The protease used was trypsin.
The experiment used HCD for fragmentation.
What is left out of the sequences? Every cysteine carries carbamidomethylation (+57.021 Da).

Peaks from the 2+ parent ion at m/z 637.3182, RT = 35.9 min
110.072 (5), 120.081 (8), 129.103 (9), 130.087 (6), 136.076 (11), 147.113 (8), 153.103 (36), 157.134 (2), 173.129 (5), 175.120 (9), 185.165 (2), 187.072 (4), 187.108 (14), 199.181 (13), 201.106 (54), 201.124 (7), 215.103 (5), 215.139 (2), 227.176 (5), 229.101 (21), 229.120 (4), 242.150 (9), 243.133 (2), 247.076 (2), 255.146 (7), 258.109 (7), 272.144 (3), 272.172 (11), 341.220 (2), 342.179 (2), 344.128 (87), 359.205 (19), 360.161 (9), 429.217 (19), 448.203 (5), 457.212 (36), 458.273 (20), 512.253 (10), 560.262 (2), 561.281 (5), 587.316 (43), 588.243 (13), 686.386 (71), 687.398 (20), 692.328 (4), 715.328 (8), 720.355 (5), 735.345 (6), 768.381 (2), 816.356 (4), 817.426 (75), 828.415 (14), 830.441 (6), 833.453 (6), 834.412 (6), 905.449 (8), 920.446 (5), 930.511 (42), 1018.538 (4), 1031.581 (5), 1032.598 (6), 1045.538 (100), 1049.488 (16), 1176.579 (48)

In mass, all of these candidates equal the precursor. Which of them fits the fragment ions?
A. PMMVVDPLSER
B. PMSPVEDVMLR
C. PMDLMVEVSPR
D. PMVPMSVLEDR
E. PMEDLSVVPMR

PMDLMVEVSPR, labeled C. b and y ions that find a matching peak: 4 for A, 5 for B, 13 for C, 4 for D and 4 for E.

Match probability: 99%
Annotation: 1045.54 y9; 344.13 b3; 817.43 y7; 686.39 y6; 201.11 a2; 1176.58 y10; 587.32 y5; 930.51 y8; 457.21 b4; 229.10 b2; 458.27 y4; 359.21 y3; 429.22 a4; 187.11 internal-VS; 272.17 y2; 360.16 internal-MDL; 175.12 y1; 255.15 y2-NH3; 201.12 internal-DL-CO; 229.12 internal-DL; 247.08 internal-MD; 342.18 y3-NH3